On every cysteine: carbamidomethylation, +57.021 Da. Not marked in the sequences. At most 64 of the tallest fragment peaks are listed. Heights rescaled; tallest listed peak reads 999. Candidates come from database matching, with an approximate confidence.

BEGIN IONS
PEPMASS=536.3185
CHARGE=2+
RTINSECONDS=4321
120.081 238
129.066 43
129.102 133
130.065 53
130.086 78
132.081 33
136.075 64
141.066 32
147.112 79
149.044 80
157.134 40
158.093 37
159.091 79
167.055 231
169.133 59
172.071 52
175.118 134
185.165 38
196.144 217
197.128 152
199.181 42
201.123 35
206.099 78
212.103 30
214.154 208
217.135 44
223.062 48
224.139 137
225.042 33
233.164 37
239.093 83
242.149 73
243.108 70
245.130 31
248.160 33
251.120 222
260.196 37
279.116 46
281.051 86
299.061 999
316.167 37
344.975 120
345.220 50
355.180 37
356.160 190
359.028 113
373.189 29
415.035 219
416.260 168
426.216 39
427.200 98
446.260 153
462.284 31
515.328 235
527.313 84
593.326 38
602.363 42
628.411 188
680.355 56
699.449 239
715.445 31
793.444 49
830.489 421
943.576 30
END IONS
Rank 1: QLMALVAGLR 99%
Chemical formula: C47H86N14O12S
Calculated mass: 1070.6270 Da
Precursor error: -4.3 ppm
Intensity explained: 35%
Backbone bonds with an ion: 8 of 9
Protein match: Peroxisomal ATPase PEX1 (Pex1, Q5BL07)
Residues: 583-592
Protein's organism: Mus musculus
Neutral mass: 1070.622 Da
Order not fixed by the main ion series: G8-L9
Marked peaks:
y(1)-NH3	158.09
y(1)	175.12
a(2)	214.15
b(2)-H2O	224.14
b(2)	242.15
internal-LMA	316.17
y(3)	345.22
b(3)-H2O	355.18
b(3)-NH3	356.16
b(3)	373.19
y(4)	416.26
b(4)-H2O	426.22
b(4)-NH3	427.20
y(5)	515.33
precursor-H2O++	527.31
y(6)	628.41
y(7)	699.45
y(8)	830.49
y(9)	943.58

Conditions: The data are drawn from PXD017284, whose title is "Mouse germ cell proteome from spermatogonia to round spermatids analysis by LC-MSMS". Species of origin: Mus musculus. Conditions of this sample: material: male germ cells; fraction: fraction 5. Peptides were produced with trypsin as the protease. Instrument used: Q Exactive HF. Fragmentation used: HCD.